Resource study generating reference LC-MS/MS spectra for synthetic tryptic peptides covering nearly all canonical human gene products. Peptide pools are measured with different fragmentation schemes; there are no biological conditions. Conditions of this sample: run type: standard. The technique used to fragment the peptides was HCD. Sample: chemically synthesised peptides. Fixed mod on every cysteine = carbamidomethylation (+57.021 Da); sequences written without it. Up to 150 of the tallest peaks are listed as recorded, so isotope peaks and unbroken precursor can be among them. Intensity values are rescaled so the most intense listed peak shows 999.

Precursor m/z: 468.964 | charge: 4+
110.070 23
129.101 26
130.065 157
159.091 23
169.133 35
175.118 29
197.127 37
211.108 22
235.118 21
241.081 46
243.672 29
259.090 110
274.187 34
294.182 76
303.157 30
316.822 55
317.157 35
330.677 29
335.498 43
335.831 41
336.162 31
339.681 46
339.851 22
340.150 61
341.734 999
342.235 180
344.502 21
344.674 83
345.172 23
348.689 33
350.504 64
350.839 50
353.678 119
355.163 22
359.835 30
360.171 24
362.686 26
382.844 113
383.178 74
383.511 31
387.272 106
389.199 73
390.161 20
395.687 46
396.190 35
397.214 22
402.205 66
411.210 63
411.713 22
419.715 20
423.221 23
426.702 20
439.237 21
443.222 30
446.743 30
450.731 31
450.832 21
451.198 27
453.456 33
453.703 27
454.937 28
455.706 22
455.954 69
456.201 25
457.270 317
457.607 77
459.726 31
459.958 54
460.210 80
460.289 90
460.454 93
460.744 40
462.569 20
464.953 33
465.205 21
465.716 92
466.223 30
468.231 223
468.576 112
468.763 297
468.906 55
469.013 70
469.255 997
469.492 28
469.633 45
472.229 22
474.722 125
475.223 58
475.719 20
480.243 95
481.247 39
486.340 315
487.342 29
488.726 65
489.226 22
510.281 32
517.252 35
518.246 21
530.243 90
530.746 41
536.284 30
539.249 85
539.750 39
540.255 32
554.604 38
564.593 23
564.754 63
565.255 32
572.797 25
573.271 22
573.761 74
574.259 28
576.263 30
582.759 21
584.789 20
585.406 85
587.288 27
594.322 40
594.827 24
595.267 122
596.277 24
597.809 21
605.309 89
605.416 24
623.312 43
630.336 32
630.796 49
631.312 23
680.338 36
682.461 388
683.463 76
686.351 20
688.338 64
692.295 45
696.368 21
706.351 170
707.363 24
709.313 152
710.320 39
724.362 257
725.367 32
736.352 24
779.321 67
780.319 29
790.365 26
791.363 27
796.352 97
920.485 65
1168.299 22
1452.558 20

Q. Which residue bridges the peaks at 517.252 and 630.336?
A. The difference is 113.084, which corresponds to leucine or isoleucine (L/I), residue mass 113.084.

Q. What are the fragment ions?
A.
| m/z | ion |
|---|---|
| 110.070 | immonium H |
| 129.101 | y1-H2O |
| 159.091 | immonium W |
| 294.182 | y2 |
| 355.163 | y6(2+) |
| 359.835 | b8(3+) |
| 360.171 | b8(3+) iso1 |
| 390.161 | y7-NH3(2+) |
| 395.687 | b6(2+) |
| 396.190 | b6(2+) iso1 |
| 423.221 | y3 |
| 465.205 | b11(3+) |
| 480.243 | y4 |
| 481.247 | y4 iso1 |
| 488.726 | b7(2+) |
| 489.226 | b7(2+) iso1 |
| 517.252 | b4 |
| 530.243 | b8-H2O(2+) |
| 530.746 | b8-H2O(2+) iso1 |
| 539.249 | b8(2+) |
| 539.750 | b8(2+) iso1 |
| 540.255 | b8(2+) iso2 |
| 573.761 | b9-H2O(2+) |
| 574.259 | b9-H2O(2+) iso1 |
| 582.759 | b9(2+) |
| 595.267 | y5 |
| 630.336 | b5 |
| 692.295 | y6-NH3 |
| 709.313 | y6 |
| 710.320 | y6 iso1 |
| 779.321 | y7-NH3 |
| 780.319 | y7-NH3 iso1 |
| 790.365 | b6 |
| 796.352 | y7 |

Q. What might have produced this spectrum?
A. HEHLICWTSNDGEFK
Match confidence: high, 99%

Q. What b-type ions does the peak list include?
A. b4, b5, b6, b7, b8, b9 and b11.

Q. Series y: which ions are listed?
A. y2, y3, y4, y5, y6 and y7.

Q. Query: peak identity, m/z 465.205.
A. m/z 465.205 is due to b11(3+), that is, the first 11 residues (HEHLICWTSND), charge 3+.